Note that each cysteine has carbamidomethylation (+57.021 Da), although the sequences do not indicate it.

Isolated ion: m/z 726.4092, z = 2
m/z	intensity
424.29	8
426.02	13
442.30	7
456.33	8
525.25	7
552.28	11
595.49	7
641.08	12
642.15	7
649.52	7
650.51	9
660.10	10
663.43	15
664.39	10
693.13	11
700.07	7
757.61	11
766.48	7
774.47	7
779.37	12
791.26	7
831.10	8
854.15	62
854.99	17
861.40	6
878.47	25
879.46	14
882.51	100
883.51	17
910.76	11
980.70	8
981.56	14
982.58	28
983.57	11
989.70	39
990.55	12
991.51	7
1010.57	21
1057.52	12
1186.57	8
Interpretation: GSLALQPFLVGGHR
Estimated probability: 0.90
Close rivals: none in contention
Calculated mass: 1450.8045 Da | Mass error: -0.4 ppm | Backbone bonds with an ion: 4 of 13 | Neutral mass: 1450.804 Da | Order taken from the database: G1-L5, P7-L9, G11-R14
Fragment ions: 426.02: y4, 525.25: y5, 882.51: y8, 1010.57: y9, 442.30: b5, 424.29: b5-H2O, 552.28: b6-H2O, 649.52: b7-H2O, 650.51: b7-NH3, 883.51: y8 13C

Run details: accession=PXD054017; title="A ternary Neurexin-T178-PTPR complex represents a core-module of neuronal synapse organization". Species listed for the study: Mus musculus and Rattus norvegicus. The proteins underwent trypsin digestion. The experiment used CID for fragmentation. Low-resolution MS/MS; allow 0.5 m/z on fragment masses.